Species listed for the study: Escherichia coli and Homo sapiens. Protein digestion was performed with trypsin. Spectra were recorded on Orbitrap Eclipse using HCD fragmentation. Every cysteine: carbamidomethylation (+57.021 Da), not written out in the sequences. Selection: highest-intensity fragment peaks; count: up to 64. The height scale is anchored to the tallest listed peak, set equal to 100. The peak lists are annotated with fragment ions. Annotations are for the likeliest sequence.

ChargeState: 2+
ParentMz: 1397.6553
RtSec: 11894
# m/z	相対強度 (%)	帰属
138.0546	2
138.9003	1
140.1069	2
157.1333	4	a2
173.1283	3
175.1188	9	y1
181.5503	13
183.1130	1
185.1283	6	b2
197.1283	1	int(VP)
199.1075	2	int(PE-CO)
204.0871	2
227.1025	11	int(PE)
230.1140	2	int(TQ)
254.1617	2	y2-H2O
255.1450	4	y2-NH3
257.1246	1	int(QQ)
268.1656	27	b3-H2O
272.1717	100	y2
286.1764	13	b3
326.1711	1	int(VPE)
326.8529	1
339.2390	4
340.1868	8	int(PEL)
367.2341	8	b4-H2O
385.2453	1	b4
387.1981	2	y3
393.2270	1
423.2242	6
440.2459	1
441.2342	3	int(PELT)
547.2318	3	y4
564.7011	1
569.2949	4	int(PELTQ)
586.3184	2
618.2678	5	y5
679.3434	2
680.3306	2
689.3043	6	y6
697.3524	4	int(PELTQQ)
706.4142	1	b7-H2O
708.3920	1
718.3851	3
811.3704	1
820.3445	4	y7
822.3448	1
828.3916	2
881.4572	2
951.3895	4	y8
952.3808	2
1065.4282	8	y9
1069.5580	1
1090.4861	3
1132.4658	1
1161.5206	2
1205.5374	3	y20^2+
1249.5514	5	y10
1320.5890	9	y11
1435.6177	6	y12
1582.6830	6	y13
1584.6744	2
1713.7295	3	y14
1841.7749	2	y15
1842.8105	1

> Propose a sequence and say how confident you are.
ALTVPELTQQMFDAK[Propionyl]NMMAACDPR
Estimated probability: 0.90
Other contenders: none

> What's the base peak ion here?
The identity of the m/z 272.1717 peak is y2: the last 2 residues (PR), charge 1+.

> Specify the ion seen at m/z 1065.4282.
At m/z 1065.4282: y9, corresponding to the last 9 residues (NMMAACDPR), charge 1+.

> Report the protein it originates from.
Tubulin beta-3 chain (TUBB3, Q13509, Homo sapiens), residues 283 to 306 (other genes whose proteins hold it: 2).

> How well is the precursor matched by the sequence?
+0.1 ppm, based on a calculated m/z of 1397.6552.